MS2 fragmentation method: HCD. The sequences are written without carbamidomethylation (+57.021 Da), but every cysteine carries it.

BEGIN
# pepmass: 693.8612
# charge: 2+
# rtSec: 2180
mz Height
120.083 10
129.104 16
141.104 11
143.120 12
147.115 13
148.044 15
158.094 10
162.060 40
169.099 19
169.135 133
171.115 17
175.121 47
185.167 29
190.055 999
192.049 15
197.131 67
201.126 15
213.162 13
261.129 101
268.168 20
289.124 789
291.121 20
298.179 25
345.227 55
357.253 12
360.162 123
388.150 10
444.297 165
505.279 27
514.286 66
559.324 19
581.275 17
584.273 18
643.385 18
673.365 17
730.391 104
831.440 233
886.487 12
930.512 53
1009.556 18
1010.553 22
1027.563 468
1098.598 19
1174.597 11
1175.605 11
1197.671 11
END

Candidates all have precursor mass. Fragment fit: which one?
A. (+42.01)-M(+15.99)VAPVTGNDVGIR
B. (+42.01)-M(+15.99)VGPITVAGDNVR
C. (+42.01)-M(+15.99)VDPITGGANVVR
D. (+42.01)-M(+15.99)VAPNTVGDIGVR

Answer: A
Counting the matched b and y ions gives 15 for A, 7 for B, 5 for C and 11 for D.

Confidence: 0.99
Peak labels: y1 +R = 175.121; y3 +GI = 345.227; y4 +V = 444.297; y5 +D = 559.324; y6 +N = 673.365; y7 +G = 730.391; y8 +T = 831.440; y9 +V = 930.512; y10 +P = 1027.563; y10²⁺ = 514.286; y11 +A = 1098.598; y12 +V = 1197.671; b1 +(+42.01)-M(+15.99) = 190.055; b2 +V = 289.124; b3 +A = 360.162; y1-NH3 = 158.094; y10-H2O = 1009.556; y10-H2O²⁺ = 505.279; a1 = 162.060; a2 = 261.129; int(AP-CO) = 141.104; int(VA-CO) = 143.120; int(AP) = 169.099; int(PV-CO) = 169.135; int(VA) = 171.115; int(PV) = 197.131; int(VT) = 201.126; int(VAP) = 268.168; int(PVT) = 298.179; int(TGND) = 388.150; int(PVTGND) = 584.273; y10-H2O 13C = 1010.553